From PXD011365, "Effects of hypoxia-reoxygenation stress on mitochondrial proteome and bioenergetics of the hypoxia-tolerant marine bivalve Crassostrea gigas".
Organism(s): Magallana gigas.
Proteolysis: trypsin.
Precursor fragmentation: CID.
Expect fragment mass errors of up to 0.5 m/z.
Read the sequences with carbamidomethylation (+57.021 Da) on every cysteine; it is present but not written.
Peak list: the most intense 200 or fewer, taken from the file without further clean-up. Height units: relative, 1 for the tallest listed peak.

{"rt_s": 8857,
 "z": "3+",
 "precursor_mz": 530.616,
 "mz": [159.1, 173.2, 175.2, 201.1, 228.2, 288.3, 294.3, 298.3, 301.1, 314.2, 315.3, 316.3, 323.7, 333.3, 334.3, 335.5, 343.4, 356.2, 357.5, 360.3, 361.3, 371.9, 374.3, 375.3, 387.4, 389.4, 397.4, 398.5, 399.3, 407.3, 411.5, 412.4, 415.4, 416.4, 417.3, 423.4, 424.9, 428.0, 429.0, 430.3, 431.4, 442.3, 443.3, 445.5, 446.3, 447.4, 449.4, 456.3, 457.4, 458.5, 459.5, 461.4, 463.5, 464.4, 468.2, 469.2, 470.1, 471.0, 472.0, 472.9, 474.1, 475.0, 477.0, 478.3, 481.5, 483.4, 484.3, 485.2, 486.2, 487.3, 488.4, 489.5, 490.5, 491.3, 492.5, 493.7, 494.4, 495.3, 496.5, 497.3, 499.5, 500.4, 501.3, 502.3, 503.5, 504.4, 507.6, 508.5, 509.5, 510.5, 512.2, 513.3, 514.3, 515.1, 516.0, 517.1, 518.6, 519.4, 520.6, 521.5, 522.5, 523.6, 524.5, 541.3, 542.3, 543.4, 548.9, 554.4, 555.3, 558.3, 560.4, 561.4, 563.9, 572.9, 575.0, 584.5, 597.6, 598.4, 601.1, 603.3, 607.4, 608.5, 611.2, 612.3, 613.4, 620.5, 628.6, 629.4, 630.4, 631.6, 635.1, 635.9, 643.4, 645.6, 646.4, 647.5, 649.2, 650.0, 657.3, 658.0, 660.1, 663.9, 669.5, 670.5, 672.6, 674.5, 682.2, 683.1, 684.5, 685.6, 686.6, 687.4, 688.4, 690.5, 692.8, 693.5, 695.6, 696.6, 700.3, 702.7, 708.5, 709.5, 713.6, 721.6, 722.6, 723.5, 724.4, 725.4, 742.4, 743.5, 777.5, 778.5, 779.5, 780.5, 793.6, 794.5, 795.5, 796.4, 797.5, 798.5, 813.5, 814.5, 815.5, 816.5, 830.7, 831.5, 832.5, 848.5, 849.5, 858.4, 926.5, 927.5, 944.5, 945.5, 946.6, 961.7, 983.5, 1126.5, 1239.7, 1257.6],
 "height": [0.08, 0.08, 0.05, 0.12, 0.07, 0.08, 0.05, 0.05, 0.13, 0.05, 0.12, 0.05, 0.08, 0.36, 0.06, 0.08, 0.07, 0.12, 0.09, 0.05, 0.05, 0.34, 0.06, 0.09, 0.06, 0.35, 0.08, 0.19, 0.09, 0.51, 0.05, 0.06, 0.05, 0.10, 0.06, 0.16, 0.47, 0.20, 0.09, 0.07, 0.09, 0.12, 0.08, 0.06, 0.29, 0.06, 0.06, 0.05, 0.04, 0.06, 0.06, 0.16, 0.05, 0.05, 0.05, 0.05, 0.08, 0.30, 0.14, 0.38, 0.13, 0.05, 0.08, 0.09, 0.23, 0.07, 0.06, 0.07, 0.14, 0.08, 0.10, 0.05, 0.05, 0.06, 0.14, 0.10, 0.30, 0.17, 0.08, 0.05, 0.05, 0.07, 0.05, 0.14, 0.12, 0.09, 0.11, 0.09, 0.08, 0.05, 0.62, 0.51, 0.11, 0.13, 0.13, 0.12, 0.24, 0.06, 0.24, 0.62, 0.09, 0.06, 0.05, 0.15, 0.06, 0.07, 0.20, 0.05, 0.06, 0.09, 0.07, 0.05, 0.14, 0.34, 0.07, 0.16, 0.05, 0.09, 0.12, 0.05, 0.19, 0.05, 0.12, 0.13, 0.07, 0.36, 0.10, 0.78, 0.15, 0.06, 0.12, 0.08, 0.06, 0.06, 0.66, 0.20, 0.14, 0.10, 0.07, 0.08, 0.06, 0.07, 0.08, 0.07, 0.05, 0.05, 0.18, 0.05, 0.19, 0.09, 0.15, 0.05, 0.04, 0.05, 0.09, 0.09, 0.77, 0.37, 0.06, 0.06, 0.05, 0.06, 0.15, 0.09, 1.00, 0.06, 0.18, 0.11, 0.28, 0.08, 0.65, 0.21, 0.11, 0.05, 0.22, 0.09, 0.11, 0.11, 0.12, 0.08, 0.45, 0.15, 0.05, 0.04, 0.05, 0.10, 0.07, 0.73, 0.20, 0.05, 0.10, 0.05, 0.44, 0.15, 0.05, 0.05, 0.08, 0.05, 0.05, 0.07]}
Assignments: 333.3: y2 +WK; 446.3: y3 +L; 646.4: y5 +LS; 777.5: y6 +M; 389.4: y6 2+; 848.5: y7 +A; 424.9: y7 2+; 961.7: y8 +L; 481.5: y8 2+; 695.6: y12 2+; 201.1: b2 +TV; 430.3: b4 +ND; 558.3: b5 +Q; 742.4: b7 +AL; 371.9: b7 2+; 813.5: b8 +A; 407.3: b8 2+; 944.5: b9 +M; 472.9: b9 2+; 572.9: b11 2+ +LS; 722.6: b13 2+ +LW; 541.3: b5-NH3; 612.3: b6-NH3; 724.4: b7-H2O; 926.5: b9-H2O; 620.5: b12-H2O 2+; 713.6: b13-H2O 2+; 173.2: a2; 629.4: b12 2+ or b6; 159.1: imm(W); 447.4: y3 M+1; 542.3: b5-NH3 M+1; 613.4: b6-NH3 M+1; 647.5: y5 M+1; 725.4: b7-H2O M+1; 743.5: b7 M+1; 778.5: y6 M+1; 814.5: b8 M+1; 849.5: y7 M+1; 945.5: b9 M+1
Rank 1: TVNDQALAMLSLWK
Reliability: 99%
Share of listed intensity explained: 43%
Backbone bonds with an ion: 10 of 13
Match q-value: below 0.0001